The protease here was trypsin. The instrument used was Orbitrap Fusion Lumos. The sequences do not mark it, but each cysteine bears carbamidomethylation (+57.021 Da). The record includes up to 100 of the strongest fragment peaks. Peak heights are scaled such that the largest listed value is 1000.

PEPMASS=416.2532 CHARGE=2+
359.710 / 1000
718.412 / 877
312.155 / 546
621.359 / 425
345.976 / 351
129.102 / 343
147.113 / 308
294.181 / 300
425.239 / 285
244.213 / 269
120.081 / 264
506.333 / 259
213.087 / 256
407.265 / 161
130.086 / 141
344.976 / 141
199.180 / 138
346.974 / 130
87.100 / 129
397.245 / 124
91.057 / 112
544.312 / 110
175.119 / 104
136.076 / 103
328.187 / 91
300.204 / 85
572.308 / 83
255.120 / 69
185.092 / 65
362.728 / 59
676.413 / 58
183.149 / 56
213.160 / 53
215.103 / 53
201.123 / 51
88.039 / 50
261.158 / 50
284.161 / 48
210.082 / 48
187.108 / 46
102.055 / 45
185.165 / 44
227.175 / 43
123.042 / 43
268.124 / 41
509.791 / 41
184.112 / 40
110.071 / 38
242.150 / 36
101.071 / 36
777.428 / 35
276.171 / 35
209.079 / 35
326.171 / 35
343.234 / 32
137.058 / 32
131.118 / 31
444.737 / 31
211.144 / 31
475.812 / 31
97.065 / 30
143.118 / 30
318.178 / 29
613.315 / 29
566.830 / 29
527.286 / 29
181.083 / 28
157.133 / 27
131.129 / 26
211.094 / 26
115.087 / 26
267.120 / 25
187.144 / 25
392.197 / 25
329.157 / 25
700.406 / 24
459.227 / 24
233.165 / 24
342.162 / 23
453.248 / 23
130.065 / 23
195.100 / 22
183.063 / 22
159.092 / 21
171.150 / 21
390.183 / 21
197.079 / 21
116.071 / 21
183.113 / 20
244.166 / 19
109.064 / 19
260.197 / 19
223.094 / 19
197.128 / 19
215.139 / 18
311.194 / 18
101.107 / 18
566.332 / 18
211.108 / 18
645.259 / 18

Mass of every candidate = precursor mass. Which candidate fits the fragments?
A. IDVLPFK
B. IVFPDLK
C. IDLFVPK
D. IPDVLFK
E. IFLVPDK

Answer: D

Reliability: secure, 99%
Annotated peaks: 88.039 (imm D) | 101.107 (imm K) | 120.081 (imm F) | 129.102 (y1-H2O+) | 130.086 (y1-NH3+) | 147.113 (y1+) | 183.149 (a2+) | 185.092 (int. PD-CO) | 185.165 (int. VL-CO) | 187.108 (int. DV-CO) | 211.144 (b2+) | 213.087 (int. PD) | 213.160 (int. VL) | 215.103 (int. DV) | 233.165 (int. LF-CO) | 261.158 (int. LF) | 276.171 (y2-H2O+) | 294.181 (y2+) | 312.155 (int. PDV) | 326.171 (b3+) | 328.187 (int. DVL) | 359.710 (y6++) | 397.245 (a4+) | 407.265 (y3+) | 425.239 (b4+) | 506.333 (y4+) | 572.308 (int. PDVLF) | 621.359 (y5+) | 700.406 (y6-H2O+) | 718.412 (y6+)